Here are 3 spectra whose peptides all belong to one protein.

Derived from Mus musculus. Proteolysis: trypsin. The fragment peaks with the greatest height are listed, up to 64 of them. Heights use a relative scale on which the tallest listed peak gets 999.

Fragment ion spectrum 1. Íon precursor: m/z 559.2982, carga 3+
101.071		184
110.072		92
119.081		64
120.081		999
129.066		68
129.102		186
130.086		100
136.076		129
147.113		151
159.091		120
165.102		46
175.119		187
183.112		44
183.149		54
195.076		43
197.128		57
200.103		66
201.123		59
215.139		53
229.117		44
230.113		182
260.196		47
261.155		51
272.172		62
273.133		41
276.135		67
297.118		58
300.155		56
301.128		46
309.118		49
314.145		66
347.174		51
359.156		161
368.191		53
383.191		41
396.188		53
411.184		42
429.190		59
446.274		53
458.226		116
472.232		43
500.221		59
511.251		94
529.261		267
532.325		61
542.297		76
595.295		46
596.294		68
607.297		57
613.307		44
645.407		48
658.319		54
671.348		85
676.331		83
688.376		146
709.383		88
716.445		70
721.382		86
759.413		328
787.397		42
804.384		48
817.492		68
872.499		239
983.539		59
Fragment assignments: {"147.113": "y1 +K", "260.196": "y2 +I", "446.274": "y3 +W", "688.376": "y5 +QN", "759.413": "y6 +A", "872.499": "y7 +L", "230.113": "b2 +TQ", "359.156": "b3 +E", "458.226": "b4 +V", "529.261": "b5 +A", "676.331": "b6 +F", "804.384": "b7 +Q", "129.102": "y1-H2O", "130.086": "y1-NH3", "671.348": "y5-NH3", "511.251": "b5-H2O", "658.319": "b6-H2O", "200.103": "internal AQ", "201.123": "internal EV-CO", "229.117": "internal EV", "273.133": "internal NW-CO", "276.135": "internal FQ", "300.155": "internal EVA", "301.128": "internal NW", "314.145": "internal AQN", "429.190": "internal QNW", "500.221": "internal AQNW", "101.071": "Q immonium", "120.081": "F immonium", "159.091": "W immonium"}
Candidate: TQEVAFQLAQNWIK - very strong, 99%

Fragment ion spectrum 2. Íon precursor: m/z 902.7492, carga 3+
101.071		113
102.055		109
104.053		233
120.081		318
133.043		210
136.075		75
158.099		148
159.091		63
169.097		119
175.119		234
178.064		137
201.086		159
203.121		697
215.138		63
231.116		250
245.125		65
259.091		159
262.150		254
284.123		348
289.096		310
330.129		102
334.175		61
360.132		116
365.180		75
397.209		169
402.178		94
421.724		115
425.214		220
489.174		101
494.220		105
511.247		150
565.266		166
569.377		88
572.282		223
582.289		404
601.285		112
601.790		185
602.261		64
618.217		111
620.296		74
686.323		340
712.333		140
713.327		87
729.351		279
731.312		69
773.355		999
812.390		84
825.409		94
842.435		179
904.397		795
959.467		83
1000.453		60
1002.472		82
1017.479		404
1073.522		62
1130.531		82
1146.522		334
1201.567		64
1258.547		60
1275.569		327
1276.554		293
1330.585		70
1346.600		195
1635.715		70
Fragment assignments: {"175.119": "y1 +R", "262.150": "y2 +S", "425.214": "y3 +Y", "572.282": "y4 +F", "686.323": "y5 +N", "773.355": "y6 +S", "904.397": "y7 +M", "1017.479": "y8 +L", "1146.522": "y9 +E", "1275.569": "y10 +E", "1346.600": "y11 +A", "231.116": "b2 +MV", "812.390": "b8", "959.467": "b9 +F", "245.125": "y2-NH3", "1000.453": "y8-NH3", "1258.547": "y10-NH3", "203.121": "a2", "169.097": "internal PA", "201.086": "internal AE", "259.091": "internal EE", "284.123": "internal PAD", "289.096": "internal C(cam)Q", "330.129": "internal AEE", "360.132": "internal C(cam)QA", "397.209": "internal PADL", "402.178": "internal LC(cam)Q", "489.174": "internal C(cam)QAE", "511.247": "internal PADLN", "582.289": "internal PADLNA", "101.071": "Q immonium", "102.055": "E immonium", "104.053": "M immonium", "120.081": "F immonium", "133.043": "C(cam) immonium", "136.075": "Y immonium"}
Candidate: MVPADLNAFLC(cam)QAEELMSNFYSR - very strong, 99%

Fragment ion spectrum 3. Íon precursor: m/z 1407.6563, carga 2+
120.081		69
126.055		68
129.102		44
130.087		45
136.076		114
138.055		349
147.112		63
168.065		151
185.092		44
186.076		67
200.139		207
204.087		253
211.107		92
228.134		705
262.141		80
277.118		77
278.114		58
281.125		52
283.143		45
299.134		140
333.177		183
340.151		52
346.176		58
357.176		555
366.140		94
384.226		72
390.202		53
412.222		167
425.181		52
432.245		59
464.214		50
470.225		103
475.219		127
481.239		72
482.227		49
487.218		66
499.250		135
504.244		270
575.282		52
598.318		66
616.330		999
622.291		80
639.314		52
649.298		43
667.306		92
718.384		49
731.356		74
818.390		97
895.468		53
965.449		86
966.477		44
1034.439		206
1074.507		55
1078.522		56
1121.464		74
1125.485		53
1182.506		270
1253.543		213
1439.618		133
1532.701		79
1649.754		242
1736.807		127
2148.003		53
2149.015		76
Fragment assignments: {"147.112": "y1 +K", "262.141": "y2 +D", "333.177": "y3 +A", "432.245": "y4 +V", "616.330": "y6 +PS", "731.356": "y7 +D", "818.390": "y8 +S", "1125.485": "y10 +C(cam)F", "1182.506": "y11 +G", "1253.543": "y12 +A", "1439.618": "y13 +W", "1649.754": "y15 +PL", "1736.807": "y16 +S", "2148.003": "y20", "1074.507": "y20^2+", "228.134": "b2 +NL", "357.176": "b3 +E", "504.244": "b4 +F", "667.306": "b5 +Y", "1078.522": "b9", "129.102": "y1-H2O", "130.087": "y1-NH3", "598.318": "y6-H2O", "211.107": "b2-NH3", "340.151": "b3-NH3", "487.218": "b4-NH3", "649.298": "b5-H2O", "200.139": "a2", "639.314": "a5", "185.092": "internal PS", "277.118": "internal EF", "281.125": "internal PSN-H2O", "299.134": "internal PSN", "390.202": "internal LEF", "412.222": "internal PSNL", "470.225": "internal PSVAD", "499.250": "internal PSNLS", "120.081": "F immonium", "136.076": "Y immonium", "2149.015": "y20 iso1"}
Candidate: NLEFYPSNLSPLWAGC(cam)FSDPSVADK - very strong, 99%

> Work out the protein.
Trehalase (Treh, Q9JLT2).

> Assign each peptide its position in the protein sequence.
MVPADLNAFLCQAEELMSNFYSR (341-363), NLEFYPSNLSPLWAGCFSDPSVADK (407-431), TQEVAFQLAQNWIK (484-497).

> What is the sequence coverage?
The peptides include 62 of the 576 residues of the protein (11%).